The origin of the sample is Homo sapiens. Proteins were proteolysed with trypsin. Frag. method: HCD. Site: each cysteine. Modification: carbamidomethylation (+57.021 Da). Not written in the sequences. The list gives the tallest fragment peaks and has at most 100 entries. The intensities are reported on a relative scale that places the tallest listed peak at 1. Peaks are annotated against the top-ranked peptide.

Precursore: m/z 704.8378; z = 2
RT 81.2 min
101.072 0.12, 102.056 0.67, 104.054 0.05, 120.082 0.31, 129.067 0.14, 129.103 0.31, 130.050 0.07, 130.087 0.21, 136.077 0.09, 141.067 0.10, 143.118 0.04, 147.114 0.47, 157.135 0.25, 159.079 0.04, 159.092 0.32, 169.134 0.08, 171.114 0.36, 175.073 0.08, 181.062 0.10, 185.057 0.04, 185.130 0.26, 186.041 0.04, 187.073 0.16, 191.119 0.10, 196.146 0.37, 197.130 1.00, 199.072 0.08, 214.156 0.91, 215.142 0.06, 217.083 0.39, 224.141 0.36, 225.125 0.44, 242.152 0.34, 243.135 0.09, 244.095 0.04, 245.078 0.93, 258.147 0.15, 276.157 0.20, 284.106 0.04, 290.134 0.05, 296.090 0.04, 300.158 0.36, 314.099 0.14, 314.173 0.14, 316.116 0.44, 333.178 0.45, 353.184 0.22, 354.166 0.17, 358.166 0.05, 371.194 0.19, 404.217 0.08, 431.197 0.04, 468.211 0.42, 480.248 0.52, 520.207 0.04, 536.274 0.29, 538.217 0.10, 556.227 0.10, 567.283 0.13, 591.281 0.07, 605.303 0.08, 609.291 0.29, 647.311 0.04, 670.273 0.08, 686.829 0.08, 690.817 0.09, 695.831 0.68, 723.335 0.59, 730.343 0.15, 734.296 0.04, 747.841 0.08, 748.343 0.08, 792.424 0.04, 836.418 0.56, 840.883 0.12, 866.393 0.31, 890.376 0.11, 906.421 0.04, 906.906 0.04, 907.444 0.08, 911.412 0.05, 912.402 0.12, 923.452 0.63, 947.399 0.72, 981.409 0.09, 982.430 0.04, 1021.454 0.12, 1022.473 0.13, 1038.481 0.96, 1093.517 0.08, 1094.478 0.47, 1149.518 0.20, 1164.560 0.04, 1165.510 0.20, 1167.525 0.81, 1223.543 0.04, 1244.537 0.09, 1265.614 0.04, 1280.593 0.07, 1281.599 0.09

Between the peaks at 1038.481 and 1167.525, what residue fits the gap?
The gap equals 129.044 and corresponds to glutamate (E), which has a residue mass of 129.043.

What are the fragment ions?
101.072 a_1; 102.056 imm. E; 120.082 imm. F; 129.103 y_1-18; 130.087 y_1-17; 147.114 y_1; 159.079 int(GE-28); 187.073 int(GE); 214.156 a_2; 215.142 int(LE-28); 217.083 int(EN(+0.98)-28); 224.141 b_2-18; 225.125 b_2-17; 242.152 b_2; 243.135 int(LE); 244.095 int(NE); 245.078 int(EN(+0.98)); 258.147 y_2-18; 276.157 y_2; 333.178 y_3; 353.184 b_3-18; 354.166 b_3-17; 358.166 int(LEN(+0.98)); 371.194 b_3; 468.211 b_4-18; 480.248 y_4; 556.227 b_5-17; 591.281 y_5-18; 609.291 y_5; 695.831 parent-18^2; 723.335 y_6; 836.418 y_7; 906.421 y_8-17; 911.412 b_8-18; 912.402 b_8-17; 923.452 y_8; 1021.454 y_9-17; 1038.481 y_9; 1149.518 y_10-18; 1167.525 y_10

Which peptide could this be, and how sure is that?
QLEN(+0.98)SLNEFGEK
Probability correct: 0.99

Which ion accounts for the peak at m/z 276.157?
The ion y_2 gives the peak at m/z 276.157; it corresponds to the last 2 residues (EK), charge 1+.

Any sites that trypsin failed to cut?
No missed sites.

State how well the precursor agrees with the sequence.
That is an error of +6.6 ppm, since the calculated m/z is 704.8332.